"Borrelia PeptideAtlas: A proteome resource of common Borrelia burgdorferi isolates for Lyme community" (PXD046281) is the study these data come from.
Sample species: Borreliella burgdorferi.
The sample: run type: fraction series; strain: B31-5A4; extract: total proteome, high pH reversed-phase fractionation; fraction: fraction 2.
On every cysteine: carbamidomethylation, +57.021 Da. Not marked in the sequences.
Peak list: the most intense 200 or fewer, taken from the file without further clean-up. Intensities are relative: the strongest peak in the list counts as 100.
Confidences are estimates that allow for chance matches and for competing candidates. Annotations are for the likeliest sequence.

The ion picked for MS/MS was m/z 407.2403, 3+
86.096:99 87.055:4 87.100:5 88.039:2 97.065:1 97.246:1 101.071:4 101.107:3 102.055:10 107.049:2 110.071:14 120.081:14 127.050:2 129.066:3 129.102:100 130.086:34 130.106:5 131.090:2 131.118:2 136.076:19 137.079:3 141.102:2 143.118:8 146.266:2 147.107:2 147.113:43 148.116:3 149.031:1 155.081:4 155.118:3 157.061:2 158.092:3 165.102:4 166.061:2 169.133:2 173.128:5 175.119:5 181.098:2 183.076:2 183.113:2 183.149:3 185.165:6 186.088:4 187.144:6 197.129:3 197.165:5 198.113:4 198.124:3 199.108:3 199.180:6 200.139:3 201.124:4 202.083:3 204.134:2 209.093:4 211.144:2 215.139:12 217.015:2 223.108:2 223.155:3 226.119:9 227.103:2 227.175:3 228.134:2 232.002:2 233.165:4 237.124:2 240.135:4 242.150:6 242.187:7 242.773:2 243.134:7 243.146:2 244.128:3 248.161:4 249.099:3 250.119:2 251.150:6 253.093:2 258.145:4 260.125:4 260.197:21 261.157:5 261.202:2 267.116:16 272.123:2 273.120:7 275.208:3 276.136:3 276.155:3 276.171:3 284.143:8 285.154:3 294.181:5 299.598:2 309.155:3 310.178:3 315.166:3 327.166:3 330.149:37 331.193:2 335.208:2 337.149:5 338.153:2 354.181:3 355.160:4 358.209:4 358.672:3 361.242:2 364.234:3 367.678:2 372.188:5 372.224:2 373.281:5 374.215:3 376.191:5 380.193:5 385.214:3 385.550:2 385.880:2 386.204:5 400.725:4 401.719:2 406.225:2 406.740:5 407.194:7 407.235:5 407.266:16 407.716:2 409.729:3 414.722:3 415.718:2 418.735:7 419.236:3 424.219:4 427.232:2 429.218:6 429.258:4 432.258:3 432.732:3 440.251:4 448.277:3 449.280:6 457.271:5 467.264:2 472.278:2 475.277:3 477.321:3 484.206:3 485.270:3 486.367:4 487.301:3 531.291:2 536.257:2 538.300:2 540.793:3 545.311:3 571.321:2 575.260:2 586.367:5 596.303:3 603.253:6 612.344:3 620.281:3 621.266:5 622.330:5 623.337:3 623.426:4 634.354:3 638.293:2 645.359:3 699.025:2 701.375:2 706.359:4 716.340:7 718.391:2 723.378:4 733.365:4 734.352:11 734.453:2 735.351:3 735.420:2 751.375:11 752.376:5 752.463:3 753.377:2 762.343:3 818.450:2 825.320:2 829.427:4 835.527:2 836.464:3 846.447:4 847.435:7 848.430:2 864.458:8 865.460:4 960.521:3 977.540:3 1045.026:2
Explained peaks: immonium L/I = 86.096, immonium L/I isotope = 87.100, a1 = 88.039, immonium K = 101.107, immonium F = 120.081, y1-H2O = 129.102, y1-NH3 = 130.086, y1-H2O isotope = 130.106, y1-NH3 isotope = 131.090, y1 = 147.113, y1 isotope = 148.116, y3++ = 187.144, y2-H2O = 242.187, y2 = 260.197, y2 isotope = 261.202, b6-H2O++ = 358.672, b6++ = 367.678, y3 = 373.281, FDL internal = 376.191, parent+++ = 407.235, b7++ = 424.219, y4 = 486.367, b5-H2O = 603.253, b5 = 621.266, a6 = 706.359, b6-H2O = 716.340, b6 = 734.352, b6 isotope = 735.351, b7-H2O = 829.427, b7 = 847.435, b7 isotope = 848.430, b8 = 960.521
ID: N(deam)RSFDLIIIK 99%
Modifications: deamidation on N1; Chemical formula: C56H94N14O16; Monoisotopic mass: 1218.6972 Da; Bond coverage: 5 of 9; Observed mass: 1218.699 Da